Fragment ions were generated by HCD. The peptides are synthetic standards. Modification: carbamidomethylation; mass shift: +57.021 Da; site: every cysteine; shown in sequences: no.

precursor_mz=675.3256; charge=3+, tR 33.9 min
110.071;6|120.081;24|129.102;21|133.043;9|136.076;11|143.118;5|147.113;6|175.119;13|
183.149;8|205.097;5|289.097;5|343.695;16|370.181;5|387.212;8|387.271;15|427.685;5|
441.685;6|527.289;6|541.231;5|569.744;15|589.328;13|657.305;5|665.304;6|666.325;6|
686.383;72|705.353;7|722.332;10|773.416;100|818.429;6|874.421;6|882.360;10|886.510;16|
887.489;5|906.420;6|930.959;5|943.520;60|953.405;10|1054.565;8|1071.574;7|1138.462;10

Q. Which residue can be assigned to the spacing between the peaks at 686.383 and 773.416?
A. The gap comes to 87.033. The residue that fits is serine (S), residue mass 87.032.

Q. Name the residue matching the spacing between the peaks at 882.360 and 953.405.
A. Gap: 71.045 | Match: alanine (A) | Residue mass: 71.037

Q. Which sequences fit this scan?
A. FGTKCAGCAQGISPSDLVR (very strong, 99%)

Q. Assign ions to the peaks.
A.
120.081  imm. F
133.043  imm. C(cam)
175.119  y1
205.097  b2
289.097  internal CAG
343.695  y6 2+
387.212  y7 2+
387.271  y3
441.685  b8 2+
527.289  y10-H2O 2+
541.231  b10 2+
569.744  b11 2+
589.328  y5
665.304  b6
686.383  y6
722.332  b7
773.416  y7
882.360  b8
943.520  y9
953.405  b9
1071.574  y10

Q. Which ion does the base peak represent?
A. m/z 773.416 is y7: the last 7 residues (SPSDLVR), charge 1+.

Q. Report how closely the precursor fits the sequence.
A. The m/z should be 675.3278 in theory, so the error is -3.2 ppm.